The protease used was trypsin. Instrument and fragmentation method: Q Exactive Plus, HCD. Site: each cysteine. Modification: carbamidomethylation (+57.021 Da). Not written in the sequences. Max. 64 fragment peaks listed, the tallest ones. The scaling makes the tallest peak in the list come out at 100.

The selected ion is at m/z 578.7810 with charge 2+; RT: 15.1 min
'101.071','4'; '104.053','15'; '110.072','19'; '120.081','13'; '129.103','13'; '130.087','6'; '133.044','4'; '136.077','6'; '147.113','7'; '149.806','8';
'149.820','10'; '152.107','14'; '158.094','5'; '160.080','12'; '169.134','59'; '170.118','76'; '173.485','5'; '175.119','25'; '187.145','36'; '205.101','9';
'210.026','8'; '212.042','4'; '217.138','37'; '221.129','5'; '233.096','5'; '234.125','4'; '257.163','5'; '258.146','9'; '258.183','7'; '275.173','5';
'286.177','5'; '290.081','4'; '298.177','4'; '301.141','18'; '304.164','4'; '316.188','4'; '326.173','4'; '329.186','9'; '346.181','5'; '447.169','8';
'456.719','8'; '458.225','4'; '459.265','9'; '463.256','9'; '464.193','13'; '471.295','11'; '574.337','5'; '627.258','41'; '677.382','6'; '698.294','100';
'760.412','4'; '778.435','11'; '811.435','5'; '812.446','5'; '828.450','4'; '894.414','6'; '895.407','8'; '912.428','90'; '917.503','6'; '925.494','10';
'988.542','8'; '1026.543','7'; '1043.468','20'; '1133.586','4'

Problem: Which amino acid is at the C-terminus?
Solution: R, arginine.

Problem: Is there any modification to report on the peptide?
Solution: Yes, modified as follows: hydroxyisobutyrylation on K3.

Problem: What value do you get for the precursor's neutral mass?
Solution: By the relation M = (m/z − 1.00728) × 2, M is 1155.547 Da.

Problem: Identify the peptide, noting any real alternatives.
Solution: LMK[hydroxyisobutyryl]AYCER [90%]

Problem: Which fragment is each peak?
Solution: 104.05 is imm(M), 133.04 is imm(C(cam)), 136.08 is imm(Y), 158.09 is y1-NH3, 175.12 is y1, 217.14 is a2, 258.18 is int(K[hydroxyisobutyryl]A-CO), 286.18 is int(K[hydroxyisobutyryl]A), 290.08 is int(CE), 304.16 is y2, 346.18 is int(MK[hydroxyisobutyryl]), 447.17 is y3-NH3, 456.72 is y6(2+), 459.27 is b3, 464.19 is y3, 627.26 is y4, 698.29 is y5, 894.41 is y6-H2O, 895.41 is y6-NH3, 912.43 is y6, 1043.47 is y7

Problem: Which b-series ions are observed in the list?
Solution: b3.

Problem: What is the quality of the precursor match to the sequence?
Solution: From the calculated m/z, 578.7781, an error of +5.0 ppm follows.

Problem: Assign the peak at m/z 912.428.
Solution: The ion at m/z 912.428 is y6, corresponding to the last 6 residues (KAYCER), charge 1+.